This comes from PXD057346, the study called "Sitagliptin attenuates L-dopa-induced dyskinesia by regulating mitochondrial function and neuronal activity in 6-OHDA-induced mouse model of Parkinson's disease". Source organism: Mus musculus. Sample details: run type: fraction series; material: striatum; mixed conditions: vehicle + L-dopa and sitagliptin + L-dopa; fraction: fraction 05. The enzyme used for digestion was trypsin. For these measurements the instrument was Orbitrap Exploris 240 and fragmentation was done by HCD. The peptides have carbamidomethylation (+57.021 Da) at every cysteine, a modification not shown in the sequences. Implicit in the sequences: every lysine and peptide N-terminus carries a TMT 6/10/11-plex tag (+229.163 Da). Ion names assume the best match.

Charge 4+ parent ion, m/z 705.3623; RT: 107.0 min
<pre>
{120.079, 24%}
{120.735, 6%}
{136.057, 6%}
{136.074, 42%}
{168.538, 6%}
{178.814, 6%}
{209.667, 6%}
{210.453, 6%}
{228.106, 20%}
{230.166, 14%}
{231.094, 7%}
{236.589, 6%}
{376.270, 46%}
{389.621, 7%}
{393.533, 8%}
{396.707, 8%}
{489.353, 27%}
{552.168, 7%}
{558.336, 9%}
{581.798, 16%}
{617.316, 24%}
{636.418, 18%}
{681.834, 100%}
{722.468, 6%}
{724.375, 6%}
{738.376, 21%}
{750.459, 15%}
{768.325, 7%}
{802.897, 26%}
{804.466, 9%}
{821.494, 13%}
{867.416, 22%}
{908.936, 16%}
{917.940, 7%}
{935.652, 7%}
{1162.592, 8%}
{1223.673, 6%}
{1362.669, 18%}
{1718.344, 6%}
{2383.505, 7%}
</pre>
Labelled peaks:
376.270,y1
489.353,y2
636.418,y3
750.459,y4
821.494,y5
396.707,b4^2+
1162.592,b7
581.798,b7^2+
617.316,b8^2+
1362.669,b9
681.834,b9^2+
738.376,b10^2+
802.897,b11^2+
867.416,b12^2+
917.940,b13^2+
804.466,y5-NH3
908.936,b13-H2O^2+
231.094,internal-ET
120.079,imm. F
136.074,imm. Y
230.166,cleaved tag
Candidate: RYQDQLEAEIEETYANFIK
Confidence: 99%
Modifications: only the fixed ones | Molecular formula: C121[13C]8H198N28[15N]2O40 | Theoretical neutral mass: 2817.4591 Da | Error: -13.8 ppm | Share of listed intensity explained: 78% | Bonds covered: 13 of 18 | Source protein: Atlastin-2 (Atl2, Q6PA06) | Position in protein: 443-461 | Protein's organism: Mus musculus | Measured neutral mass: 2817.420 Da